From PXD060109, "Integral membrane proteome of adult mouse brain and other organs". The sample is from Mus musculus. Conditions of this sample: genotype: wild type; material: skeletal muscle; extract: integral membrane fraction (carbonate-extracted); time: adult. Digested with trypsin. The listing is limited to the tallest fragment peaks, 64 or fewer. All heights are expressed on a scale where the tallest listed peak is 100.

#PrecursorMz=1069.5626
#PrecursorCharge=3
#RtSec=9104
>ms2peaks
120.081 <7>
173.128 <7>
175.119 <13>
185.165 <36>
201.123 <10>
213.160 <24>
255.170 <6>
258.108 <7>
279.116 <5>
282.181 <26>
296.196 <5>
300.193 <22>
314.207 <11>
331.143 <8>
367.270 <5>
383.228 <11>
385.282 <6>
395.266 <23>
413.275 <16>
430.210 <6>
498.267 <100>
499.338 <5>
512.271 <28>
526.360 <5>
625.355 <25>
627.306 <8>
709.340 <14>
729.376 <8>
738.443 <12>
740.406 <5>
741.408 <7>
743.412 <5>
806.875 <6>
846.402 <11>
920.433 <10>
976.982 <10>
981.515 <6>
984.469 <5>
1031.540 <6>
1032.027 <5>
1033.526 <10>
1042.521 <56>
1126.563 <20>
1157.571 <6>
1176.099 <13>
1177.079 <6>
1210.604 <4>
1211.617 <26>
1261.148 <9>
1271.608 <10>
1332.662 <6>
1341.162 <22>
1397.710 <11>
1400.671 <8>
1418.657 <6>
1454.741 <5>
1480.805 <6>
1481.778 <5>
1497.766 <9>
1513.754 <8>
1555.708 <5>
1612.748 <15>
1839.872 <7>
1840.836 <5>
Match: VISLIC[Carbamidomethyl]VAVWLINIGHFNDPVHGGSWFR, probability 99%
Modified residues: carbamidomethylation on C6; Elemental formula: C151H224N40O36S; Monoisotopic mass: 3205.6648 Da; Precursor mass error: +0.4 ppm; Intensity explained: 62%; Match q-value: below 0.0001; Protein's organism: Mus musculus
Labelled peaks:
120.081 immonium F
173.128 int. IS-CO
175.119 y1
185.165 a2
201.123 int. IS
213.160 b2
282.181 b3-H2O
296.196 int. ISL-H2O
300.193 b3
314.207 int. ISL
331.143 int. C[Carbamidomethyl]VA
385.282 a4
395.266 b4-H2O
413.275 b4
430.210 int. C[Carbamidomethyl]VAV
526.360 b5
709.340 y6
806.875 y14 2+
846.402 y7
920.433 y16 2+
976.982 y17 2+
1033.526 y18 2+
1042.521 y9
1126.563 y19 2+
1176.099 y20 2+
1211.617 y21 2+
1261.148 y22 2+
1271.608 y11
1332.662 y23-NH3 2+
1341.162 y23 2+
1397.710 y24 2+
1418.657 y12
1497.766 y26 2+
1555.708 y13
1612.748 y14
1839.872 y16